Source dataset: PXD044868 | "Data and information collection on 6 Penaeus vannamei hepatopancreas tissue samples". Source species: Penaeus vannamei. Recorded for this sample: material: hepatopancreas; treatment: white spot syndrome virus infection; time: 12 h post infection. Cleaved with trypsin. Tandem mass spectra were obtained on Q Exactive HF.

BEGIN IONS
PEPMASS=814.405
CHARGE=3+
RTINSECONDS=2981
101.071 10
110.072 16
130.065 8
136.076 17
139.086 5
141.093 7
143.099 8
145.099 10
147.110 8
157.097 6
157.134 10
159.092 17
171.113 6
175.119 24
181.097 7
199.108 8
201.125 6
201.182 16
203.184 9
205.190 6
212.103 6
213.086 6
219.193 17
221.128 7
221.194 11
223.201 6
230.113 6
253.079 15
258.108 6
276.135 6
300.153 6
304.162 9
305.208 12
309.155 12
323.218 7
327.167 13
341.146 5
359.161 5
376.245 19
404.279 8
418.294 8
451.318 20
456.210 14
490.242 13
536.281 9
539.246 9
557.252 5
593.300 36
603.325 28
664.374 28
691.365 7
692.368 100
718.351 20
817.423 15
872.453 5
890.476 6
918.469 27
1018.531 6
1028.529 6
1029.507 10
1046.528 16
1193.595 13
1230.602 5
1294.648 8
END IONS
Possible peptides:
  (+304.21)-AC(+57.02)GVPTQETFQTVDLWER | high, 99%
Elemental formula: C100[13C]7H165N28[15N]O34S | Calculated mass: 2440.2000 Da | Intensity explained: 65% | Cleavages seen: 16 of 17
Marked peaks: 101.07 is imm(Q), 157.10 is internal GV, 159.09 is imm(W), 171.11 is internal PT-28, 175.12 is y1, 181.10 is internal PT-18, 199.11 is internal PT, 201.13 is internal TV, 212.10 is internal TQ-18, 230.11 is internal TQ, 258.11 is internal QE, 276.14 is internal FQ, 304.16 is y2, 309.16 is internal PTQ-18, 327.17 is internal PTQ, 376.25 is b1, 456.21 is internal PTQE, 490.24 is y3, 536.28 is b2, 593.30 is b3, 603.33 is y4, 664.37 is a4, 692.37 is b4, 718.35 is y5, 817.42 is y6, 872.45 is b6-18, 890.48 is b6, 918.47 is y7, 1018.53 is b7, 1029.51 is y8-17, 1046.53 is y8, 1193.60 is y9, 1230.60 is b9-18, 1294.65 is y10